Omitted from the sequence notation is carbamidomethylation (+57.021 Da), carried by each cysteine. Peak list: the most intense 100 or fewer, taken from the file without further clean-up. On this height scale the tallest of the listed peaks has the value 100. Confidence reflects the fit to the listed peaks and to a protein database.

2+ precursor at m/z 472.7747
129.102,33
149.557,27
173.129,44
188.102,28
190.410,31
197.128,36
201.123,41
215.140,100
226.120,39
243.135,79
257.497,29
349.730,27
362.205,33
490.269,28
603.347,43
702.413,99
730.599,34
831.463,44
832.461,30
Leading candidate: LEVLQSQK
Confidence: 99%
Other possibilities: -
Modified residues: none
Chemical formula: C41H73N11O14
Calculated mass: 943.5338 Da
Error: +1.1 ppm
Backbone bonds with an ion: 5 of 7
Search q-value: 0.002
Protein match: Tyrosine-protein phosphatase non-receptor type 6 (PTPN6, P29350)
Protein positions: 523-530
Species: Homo sapiens
Residues whose order the peaks leave open: S6-K8
Fragment matches: 129.102 y1-H2O | 215.140 a2 | 243.135 b2 | 362.205 y3 | 490.269 y4 | 603.347 y5 | 702.413 y6 | 831.463 y7 | 832.461 y7 isotope

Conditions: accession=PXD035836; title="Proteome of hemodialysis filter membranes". The sample was prepared from Homo sapiens. Proteins adsorbed to used hemodialysis filter membranes from end-stage renal disease patients were eluted with a chaotropic buffer and characterised by shotgun proteomics to define a core membrane-bound proteome. The design covers inter-patient variability (one dialyzer per patient, helixone versus standard polysulfone membranes) and intra-patient stability (four dialyzers of one patient over 10 days). The sample: material: hemodialysis membrane eluate; clinical group: end stage renal disease; treatment: hemodialysis; extract: chaotropic buffer elution; time: day 5; method: Orbitrap Exploris 480 with FAIMS. Protein digestion was performed with trypsin. The experiment used HCD for fragmentation.